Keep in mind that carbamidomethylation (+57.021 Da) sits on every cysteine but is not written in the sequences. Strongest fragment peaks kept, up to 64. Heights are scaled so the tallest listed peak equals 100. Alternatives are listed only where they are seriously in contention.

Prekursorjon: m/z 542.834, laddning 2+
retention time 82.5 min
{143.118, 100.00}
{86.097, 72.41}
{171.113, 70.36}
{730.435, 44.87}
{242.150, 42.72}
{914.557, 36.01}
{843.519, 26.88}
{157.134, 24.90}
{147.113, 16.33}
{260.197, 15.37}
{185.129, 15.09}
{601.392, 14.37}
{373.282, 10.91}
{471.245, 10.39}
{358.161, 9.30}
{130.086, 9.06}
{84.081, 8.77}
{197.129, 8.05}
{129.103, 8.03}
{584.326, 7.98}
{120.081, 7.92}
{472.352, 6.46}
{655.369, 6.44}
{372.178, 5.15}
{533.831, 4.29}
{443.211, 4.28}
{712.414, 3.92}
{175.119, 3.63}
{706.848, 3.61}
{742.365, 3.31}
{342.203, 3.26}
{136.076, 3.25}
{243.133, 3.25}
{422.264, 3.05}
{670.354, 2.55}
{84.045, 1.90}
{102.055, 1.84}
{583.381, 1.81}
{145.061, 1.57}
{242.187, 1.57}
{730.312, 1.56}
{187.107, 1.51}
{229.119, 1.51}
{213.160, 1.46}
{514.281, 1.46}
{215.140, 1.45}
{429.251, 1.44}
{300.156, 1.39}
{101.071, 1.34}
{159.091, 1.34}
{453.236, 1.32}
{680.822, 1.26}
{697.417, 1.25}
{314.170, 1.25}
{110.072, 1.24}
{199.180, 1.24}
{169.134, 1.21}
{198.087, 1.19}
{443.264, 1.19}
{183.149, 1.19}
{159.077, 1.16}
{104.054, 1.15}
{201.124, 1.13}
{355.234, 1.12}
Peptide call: GLALEEVIIK - 0.99
PTMs: none | Molecular formula: C50H89N11O15 | Cleavages seen: 8 of 9 | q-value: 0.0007 | Measured neutral mass: 1083.653 Da | Residues whose order the peaks leave open: G1-L2
Fragment matches:
m/z 147.113: y1 +K
m/z 260.197: y2 +I
m/z 373.282: y3 +I
m/z 472.352: y4 +V
m/z 601.392: y5 +E
m/z 730.435: y6 +E
m/z 843.519: y7 +L
m/z 422.264: y7 2+
m/z 914.557: y8 +A
m/z 171.113: b2 +GL
m/z 242.150: b3 +A
m/z 355.234: b4 +L
m/z 129.103: y1-H2O
m/z 130.086: y1-NH3
m/z 242.187: y2-H2O
m/z 583.381: y5-H2O
m/z 143.118: a2
m/z 533.831: parent-H2O 2+
m/z 157.134: internal LA-CO
m/z 185.129: internal LA
m/z 201.124: internal EV-CO
m/z 213.160: internal VI
m/z 215.140: internal LE-CO
m/z 229.119: internal EV
m/z 243.133: internal LE
m/z 314.170: internal ALE
m/z 342.203: internal EVI
m/z 358.161: internal EEV
m/z 372.178: internal LEE
m/z 443.211: internal ALEE
m/z 471.245: internal LEEV
m/z 84.045: Imm-E-H2O
m/z 84.081: Imm-K-NH3
m/z 86.097: Imm-L/I
m/z 102.055: Imm-E

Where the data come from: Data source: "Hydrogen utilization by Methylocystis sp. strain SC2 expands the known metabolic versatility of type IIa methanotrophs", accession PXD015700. Sample origin: Methylocystis hydrogenophila. Proteins were cut into peptides with trypsin. Spectra from Q Exactive.